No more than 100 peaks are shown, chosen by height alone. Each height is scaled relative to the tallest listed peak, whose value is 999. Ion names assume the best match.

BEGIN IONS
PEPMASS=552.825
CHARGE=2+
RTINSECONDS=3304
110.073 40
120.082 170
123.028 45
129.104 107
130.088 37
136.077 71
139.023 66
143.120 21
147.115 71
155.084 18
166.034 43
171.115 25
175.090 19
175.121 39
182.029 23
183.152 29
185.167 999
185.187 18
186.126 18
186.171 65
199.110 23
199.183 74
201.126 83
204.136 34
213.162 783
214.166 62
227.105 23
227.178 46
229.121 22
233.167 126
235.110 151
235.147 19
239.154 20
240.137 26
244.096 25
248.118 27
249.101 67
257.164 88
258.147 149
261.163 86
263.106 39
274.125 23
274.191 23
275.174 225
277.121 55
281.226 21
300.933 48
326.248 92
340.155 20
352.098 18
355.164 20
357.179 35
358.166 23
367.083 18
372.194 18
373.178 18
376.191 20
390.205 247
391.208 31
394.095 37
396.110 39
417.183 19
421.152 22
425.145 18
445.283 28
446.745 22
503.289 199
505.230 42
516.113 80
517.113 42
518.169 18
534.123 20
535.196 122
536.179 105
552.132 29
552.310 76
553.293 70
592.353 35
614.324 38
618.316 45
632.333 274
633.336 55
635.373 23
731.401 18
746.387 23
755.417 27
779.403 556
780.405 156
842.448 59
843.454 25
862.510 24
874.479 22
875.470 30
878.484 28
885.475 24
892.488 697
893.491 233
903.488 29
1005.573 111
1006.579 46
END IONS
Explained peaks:
- y1, 147.115
- y2, 275.174
- y3, 390.205
- y4, 503.289
- y5, 632.333
- y6, 779.403
- y7, 892.488
- y7++, 446.745
- y8, 1005.573
- b2, 213.162
- b3, 326.248
- y1-H2O, 129.104
- y1-NH3, 130.088
- y2-H2O, 257.164
- y2-NH3, 258.147
- y3-H2O, 372.194
- y3-NH3, 373.178
- y5-H2O, 614.324
- y7-H2O, 874.479
- a2, 185.167
- internal LL-CO, 199.183
- internal LD-CO, 201.126
- internal LL, 227.178
- internal LD, 229.121
- internal LF-CO, 233.167
- internal DQ, 244.096
- internal LF, 261.163
- internal FE, 277.121
- internal ELD-H2O, 340.155
- internal LDQ, 357.179
- internal ELD, 358.166
- immonium F, 120.082
- a2 isotope, 186.171
- b2 isotope, 214.166
- y3 isotope, 391.208
- y5 isotope, 633.336
- y6 isotope, 780.405
- y7 isotope, 893.491
- y8 isotope, 1006.579
Best match: VLLFELDQK (confidence 0.99)
Modifications: none; Chemical formula: C52H85N11O15; Theoretical neutral mass: 1103.6227 Da; Intensity explained: 73%; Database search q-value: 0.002; Source protein: Aldehyde-alcohol dehydrogenase (adhE, A0AB35G039); Residues: 343-351; Taxon: Leuconostoc gelidum; Specificity: one end was not made by the enzyme; Order taken from the database: none

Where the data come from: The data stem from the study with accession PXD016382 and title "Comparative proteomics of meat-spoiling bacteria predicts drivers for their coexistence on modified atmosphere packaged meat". Sample details: material: bacterial cells; medium: meat simulation medium; time: exponential growth phase. Cleaved with trypsin. Acquisition: HCD on Q Exactive HF-X.